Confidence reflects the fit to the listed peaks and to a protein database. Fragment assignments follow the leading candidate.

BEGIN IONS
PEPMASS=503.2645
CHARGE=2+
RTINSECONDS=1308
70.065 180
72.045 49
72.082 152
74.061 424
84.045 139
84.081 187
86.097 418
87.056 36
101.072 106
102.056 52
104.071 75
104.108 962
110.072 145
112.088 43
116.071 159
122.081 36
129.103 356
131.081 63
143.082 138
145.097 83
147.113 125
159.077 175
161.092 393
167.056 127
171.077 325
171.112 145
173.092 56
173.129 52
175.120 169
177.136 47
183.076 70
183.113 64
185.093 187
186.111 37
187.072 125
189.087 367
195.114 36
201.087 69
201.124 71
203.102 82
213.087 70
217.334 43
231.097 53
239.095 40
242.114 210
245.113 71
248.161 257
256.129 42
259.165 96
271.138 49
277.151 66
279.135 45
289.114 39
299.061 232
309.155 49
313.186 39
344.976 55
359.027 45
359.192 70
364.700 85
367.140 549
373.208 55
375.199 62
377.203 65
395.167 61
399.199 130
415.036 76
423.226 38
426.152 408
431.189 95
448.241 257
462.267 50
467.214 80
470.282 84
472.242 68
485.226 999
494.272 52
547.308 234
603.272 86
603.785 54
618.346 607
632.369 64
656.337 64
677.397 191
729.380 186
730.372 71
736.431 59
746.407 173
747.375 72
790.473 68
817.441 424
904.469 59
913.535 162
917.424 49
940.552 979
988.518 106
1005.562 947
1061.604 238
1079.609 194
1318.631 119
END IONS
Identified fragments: 147.113 y1 +K; 248.161 y2 +T; 377.203 y3 +E; 448.241 y4 +A; 547.308 y5 +V; 618.346 y6 +A; 746.407 y7 +Q; 817.441 y8 +A; 904.469 y9 +S; 189.087 b2 +TS; 129.103 y1-H2O; 359.192 y3-H2O; 729.380 y7-NH3; 364.700 y7-H2O(2+); 171.077 b2-H2O; 242.114 b3-H2O; 74.061 a1; 161.092 a2; 271.138 internal-AQA; 72.082 V immonium; 84.045 E-H2O immonium; 84.081 K-NH3 immonium; 101.072 Q immonium; 102.056 E immonium
Sequence: TSAQAVAETK
Estimated confidence: 0.99
Lower-ranked matches: -
Modifications: none
Molecular formula: C41H72N12O17
Calculated mass: 1004.5138 Da
Precursor mass error: +0.6 ppm
Matched intensity: 32%
Bonds covered: 9 of 9
Protein match: High mobility group nucleosome-binding domain-containing protein 5 (HMGN5, P82970)
Taxon: Homo sapiens
Measured neutral mass: 1004.514 Da
Residues the ladder does not order: none

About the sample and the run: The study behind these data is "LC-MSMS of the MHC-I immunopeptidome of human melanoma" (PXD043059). The sample originates from Homo sapiens. Recorded for this sample: extract: MHC class I immunoprecipitated peptides. No protease was used to prepare these peptides. Recorded on orbitrap.